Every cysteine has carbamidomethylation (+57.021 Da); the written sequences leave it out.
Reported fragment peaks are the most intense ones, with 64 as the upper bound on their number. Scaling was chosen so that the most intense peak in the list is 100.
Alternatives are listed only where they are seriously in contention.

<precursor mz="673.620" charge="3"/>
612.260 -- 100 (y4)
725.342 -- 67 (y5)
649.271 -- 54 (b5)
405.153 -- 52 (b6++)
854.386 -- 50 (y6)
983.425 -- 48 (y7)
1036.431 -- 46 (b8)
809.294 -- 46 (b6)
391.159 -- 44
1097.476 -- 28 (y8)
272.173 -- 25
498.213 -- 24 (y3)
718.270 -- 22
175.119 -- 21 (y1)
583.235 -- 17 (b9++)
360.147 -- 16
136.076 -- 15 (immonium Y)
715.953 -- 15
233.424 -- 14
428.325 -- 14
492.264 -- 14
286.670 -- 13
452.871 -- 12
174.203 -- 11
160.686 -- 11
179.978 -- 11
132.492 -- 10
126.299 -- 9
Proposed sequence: (-17.03)-QRHEDCLNEELNYCR, 99%
Molecular formula: C81H123N27O30S2; Calculated mass: 2017.8371 Da; Share of listed intensity explained: 70%; Bonds covered: 9 of 14; Protein match: Protein arginine N-methyltransferase (LOC113492573, A0A7E5VC63); Residues: 90-104; Precursor neutral mass: 2017.838 Da

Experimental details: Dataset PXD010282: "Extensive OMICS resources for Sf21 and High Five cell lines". Species listed for the study: Spodoptera frugiperda and Trichoplusia ni. Recorded for this sample: strain: High Five; material: cells; extract: tryptic peptides, high pH reversed-phase prefractionated; method: MaxQuant Andromeda peak list, HCD FTMS. Enzyme used for proteolysis: trypsin. These are deconvoluted peaks, so an ion of higher charge, the precursor included, can appear at its 1+ m/z.